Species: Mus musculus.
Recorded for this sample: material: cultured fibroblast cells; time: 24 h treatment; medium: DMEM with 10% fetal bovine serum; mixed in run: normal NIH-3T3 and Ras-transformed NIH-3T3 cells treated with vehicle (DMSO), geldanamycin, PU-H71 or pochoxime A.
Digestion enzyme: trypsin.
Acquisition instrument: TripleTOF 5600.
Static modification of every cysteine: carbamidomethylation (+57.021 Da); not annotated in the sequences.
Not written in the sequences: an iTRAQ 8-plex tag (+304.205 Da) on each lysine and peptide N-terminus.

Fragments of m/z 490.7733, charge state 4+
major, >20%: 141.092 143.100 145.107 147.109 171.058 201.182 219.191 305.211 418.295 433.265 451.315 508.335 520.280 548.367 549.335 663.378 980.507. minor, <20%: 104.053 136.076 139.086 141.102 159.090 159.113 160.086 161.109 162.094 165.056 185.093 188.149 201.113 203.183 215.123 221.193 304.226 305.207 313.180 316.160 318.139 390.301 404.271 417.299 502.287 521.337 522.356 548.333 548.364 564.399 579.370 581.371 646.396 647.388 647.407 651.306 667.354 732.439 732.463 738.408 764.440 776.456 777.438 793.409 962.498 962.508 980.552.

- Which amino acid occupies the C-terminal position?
  K, that is, lysine.

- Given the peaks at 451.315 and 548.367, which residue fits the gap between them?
  Difference 97.052, in line with proline (P) (residue mass 97.053).

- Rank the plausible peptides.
  IMNTFSVMPSPK
Estimated confidence: secure, 99%

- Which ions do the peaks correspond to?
  104.05 [immonium M], 305.21 [intact tag], 390.30 [a1], 418.30 [b1], 451.32 [y1], 521.34 [a2], 548.37 [y2], 549.34 [b2], 663.38 [b3], 732.46 [y4], 980.51 [b6-H2O]

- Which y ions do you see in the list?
  y1, y2 and y4.

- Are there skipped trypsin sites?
  No site was missed.

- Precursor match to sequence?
  The mass error is -7.2 ppm, as the calculated m/z is 490.7769.